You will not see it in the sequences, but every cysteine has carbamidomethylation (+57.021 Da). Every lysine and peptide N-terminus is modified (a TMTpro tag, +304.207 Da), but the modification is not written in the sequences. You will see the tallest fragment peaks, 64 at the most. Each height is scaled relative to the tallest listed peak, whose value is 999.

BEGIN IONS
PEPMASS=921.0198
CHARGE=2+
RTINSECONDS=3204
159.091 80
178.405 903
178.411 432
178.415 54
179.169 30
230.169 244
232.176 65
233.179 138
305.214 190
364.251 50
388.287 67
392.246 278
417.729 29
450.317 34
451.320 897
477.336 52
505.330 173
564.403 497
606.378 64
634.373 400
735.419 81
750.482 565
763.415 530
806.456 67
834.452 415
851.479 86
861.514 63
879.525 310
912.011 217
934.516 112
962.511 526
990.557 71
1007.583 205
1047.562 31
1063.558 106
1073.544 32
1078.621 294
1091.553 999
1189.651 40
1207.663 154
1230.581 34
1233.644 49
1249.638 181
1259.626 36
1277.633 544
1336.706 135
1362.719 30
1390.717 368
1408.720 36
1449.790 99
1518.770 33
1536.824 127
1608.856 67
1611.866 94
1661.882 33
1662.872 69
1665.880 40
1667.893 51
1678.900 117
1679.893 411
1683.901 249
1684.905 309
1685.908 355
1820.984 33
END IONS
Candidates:
1. SLEEAQEWLK, probability 99%
PTMs: only the fixed ones
Formula: C71[13C]14H135N15[15N]4O25
Theoretical neutral mass: 1840.0228 Da
Precursor error: +1.2 ppm
Explained intensity: 68%
Bonds covered: 9 of 9
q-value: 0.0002
Protein's organism: Homo sapiens
Precursor neutral mass: 1840.025 Da
Fragment matches: {"451.320": "y1", "564.403": "y2", "750.482": "y3", "879.525": "y4", "1007.583": "y5", "1078.621": "y6", "1207.663": "y7", "1336.706": "y8", "1449.790": "y9", "392.246": "b1", "505.330": "b2", "634.373": "b3", "763.415": "b4", "834.452": "b5", "962.511": "b6", "1091.553": "b7", "1277.633": "b8", "1390.717": "b9", "861.514": "y4-H2O", "990.557": "y5-NH3", "1189.651": "y7-H2O", "1073.544": "b7-H2O", "1259.626": "b8-H2O", "364.251": "a1", "477.336": "a2", "606.378": "a3", "735.419": "a4", "806.456": "a5", "934.516": "a6", "1063.558": "a7", "1249.638": "a8", "1362.719": "a9", "912.011": "parent-H2O++", "159.091": "imm. W", "305.214": "intact tag"}

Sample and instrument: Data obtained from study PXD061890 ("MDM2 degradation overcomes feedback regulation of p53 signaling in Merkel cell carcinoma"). Biological source: Homo sapiens. Proteolytic enzyme: trypsin. Data were collected with HCD fragmentation on Orbitrap Fusion Lumos.